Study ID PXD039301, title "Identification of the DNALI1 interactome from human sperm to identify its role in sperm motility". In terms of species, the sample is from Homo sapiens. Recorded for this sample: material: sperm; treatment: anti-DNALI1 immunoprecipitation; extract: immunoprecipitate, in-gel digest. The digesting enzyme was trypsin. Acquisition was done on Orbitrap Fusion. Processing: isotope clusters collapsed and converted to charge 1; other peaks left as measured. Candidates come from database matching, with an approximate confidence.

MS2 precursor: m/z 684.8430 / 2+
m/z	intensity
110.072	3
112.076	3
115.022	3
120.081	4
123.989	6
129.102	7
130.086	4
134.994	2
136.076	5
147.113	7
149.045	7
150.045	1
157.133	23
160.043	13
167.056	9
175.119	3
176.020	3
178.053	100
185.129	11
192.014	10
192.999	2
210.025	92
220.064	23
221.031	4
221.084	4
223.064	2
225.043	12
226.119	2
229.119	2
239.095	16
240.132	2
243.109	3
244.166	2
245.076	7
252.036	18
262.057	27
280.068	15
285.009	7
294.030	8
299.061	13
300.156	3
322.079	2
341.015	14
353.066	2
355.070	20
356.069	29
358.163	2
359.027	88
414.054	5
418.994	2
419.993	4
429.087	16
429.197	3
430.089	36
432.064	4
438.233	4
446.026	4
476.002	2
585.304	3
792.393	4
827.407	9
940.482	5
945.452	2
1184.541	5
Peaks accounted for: imm F = 120.081, y(1)-H2O = 129.102, y(1)-NH3 = 130.086, imm Y = 136.076, y(1) = 147.113, a(2) = 157.133, b(2) = 185.129, b(3) = 300.156, b(4) = 429.197, y(3) = 438.233, y(4) = 585.304, y(6) = 827.407, y(7) = 940.482
Shortlist:
* ALN[Deamidated]EINQFYQK, probability 90%
PTMs: deamidation on N3 | Molecular formula: C62H93N15O20 | Precursor mass error: -0.5 ppm | Share of listed intensity explained: 12% | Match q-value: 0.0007 | Protein match: Alpha-S2-casein (CSN1S2, P02663) | Taxon: Bos taurus | Order not shown by the fragments: A1-L2, N6-Q7, Y9-Q10